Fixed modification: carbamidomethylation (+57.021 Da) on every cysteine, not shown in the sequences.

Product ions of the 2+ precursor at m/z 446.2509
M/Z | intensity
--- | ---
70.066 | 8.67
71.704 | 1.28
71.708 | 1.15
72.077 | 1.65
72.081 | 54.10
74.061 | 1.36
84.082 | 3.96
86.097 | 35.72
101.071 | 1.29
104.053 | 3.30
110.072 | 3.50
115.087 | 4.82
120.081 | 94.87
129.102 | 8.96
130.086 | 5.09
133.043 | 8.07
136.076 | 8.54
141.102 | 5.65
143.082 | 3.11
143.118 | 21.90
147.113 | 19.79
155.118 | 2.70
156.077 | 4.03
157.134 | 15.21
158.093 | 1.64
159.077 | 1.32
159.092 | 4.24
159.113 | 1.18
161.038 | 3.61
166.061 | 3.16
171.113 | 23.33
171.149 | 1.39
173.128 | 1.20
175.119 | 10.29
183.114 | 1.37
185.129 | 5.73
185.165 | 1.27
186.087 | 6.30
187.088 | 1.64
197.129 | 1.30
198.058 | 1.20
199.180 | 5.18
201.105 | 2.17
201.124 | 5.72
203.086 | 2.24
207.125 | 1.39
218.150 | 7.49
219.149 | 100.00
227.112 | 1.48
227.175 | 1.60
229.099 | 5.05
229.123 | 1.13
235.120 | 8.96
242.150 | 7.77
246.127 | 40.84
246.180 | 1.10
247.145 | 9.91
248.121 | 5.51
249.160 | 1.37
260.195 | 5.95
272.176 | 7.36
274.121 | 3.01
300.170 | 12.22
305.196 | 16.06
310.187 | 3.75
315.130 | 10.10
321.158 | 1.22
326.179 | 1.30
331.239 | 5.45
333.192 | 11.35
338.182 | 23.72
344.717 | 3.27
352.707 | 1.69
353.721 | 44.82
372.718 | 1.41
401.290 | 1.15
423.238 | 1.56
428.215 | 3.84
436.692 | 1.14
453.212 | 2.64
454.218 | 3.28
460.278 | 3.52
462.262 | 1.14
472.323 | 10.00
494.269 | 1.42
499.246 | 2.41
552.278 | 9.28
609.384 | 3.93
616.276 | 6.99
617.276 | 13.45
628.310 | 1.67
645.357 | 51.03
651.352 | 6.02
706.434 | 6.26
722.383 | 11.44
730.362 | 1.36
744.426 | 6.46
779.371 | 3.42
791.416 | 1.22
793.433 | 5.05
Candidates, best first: {"FVGQELAK": 0.99}
PTMs: none; Chemical formula: C41H66N10O12; Calculated mass: 890.4862 Da; Precursor mass error: +1.2 ppm; Matched intensity: 50%; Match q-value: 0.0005; Measured neutral mass: 890.487 Da; Order not shown by the fragments: G3-Q4
Peaks accounted for: 147.11 y1; 218.15 y2; 331.24 y3; 460.28 y4; 645.36 y6; 744.43 y7; 372.72 y7++; 247.15 b2; 129.10 y1-H2O; 130.09 y1-NH3; 201.12 y2-NH3; 219.15 a2; 157.13 int. LA-CO; 158.09 int. GQ-CO; 185.13 int. LA; 186.09 int. GQ; 315.13 int. GQE; 428.22 int. GQEL; 72.08 Imm-V; 84.08 Imm-K-NH3; 86.10 Imm-L/I; 101.07 Imm-Q; 120.08 Imm-F

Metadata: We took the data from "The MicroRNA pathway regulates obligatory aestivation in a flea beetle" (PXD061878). Origin (species): Psylliodes chrysocephalus. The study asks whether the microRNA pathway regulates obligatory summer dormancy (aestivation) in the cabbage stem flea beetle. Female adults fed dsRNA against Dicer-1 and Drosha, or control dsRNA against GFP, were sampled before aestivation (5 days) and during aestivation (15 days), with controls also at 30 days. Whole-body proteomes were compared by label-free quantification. The sample: material: whole body, adult females (pool of 4). Peptides were produced with trypsin as the protease. MS2 spectra: HCD, acquired on Q Exactive.